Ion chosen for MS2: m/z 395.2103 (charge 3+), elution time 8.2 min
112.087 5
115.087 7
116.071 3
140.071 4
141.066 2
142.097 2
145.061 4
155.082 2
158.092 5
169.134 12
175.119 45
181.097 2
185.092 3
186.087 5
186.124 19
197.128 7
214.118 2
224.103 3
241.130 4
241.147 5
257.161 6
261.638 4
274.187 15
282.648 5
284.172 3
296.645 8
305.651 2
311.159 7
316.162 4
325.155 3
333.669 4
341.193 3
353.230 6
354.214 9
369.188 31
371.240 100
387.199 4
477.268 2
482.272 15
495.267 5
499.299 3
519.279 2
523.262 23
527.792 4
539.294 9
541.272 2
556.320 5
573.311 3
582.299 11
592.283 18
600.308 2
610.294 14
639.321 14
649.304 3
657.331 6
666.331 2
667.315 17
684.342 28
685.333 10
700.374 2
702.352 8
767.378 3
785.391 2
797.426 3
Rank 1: ETRPGSGQPVR
Certainty: confident
Competing matches: n/a
Modified residues: none
Molecular formula: C48H82N18O17
Theoretical neutral mass: 1182.6105 Da
Explained intensity: 66%
Bonds covered: 10 of 10
Measured neutral mass: 1182.609 Da
Order not fixed by the main ion series: none
Fragment ions:
371.240,y3
175.119,y1
369.188,b3-H2O
523.262,b5-H2O
186.124,y3++
667.315,b7-H2O
274.187,y2
482.272,y4-NH3
610.294,b6-H2O
169.134,PV-CO internal
354.214,y3-NH3
539.294,y5-NH3
197.128,PV internal
257.161,y2-NH3
353.230,y3-H2O
112.087,immonium R-NH3
186.087,GQ internal
556.320,y5
158.092,y1-NH3
387.199,b3
527.792,y10++
145.061,GS internal
797.426,y8
499.299,y4
477.268,y9++
519.279,y10-NH3++
541.272,b5
700.374,y7
305.651,b6-H2O++
155.082,PG internal

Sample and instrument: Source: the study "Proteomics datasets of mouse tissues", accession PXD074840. The biological source of the sample is Mus musculus. Conditions of this sample: strain: C57BL/6N; sex: male and female mixed in TMT set. The protease here was trypsin. Spectra were recorded on Orbitrap Exploris 240 using HCD fragmentation.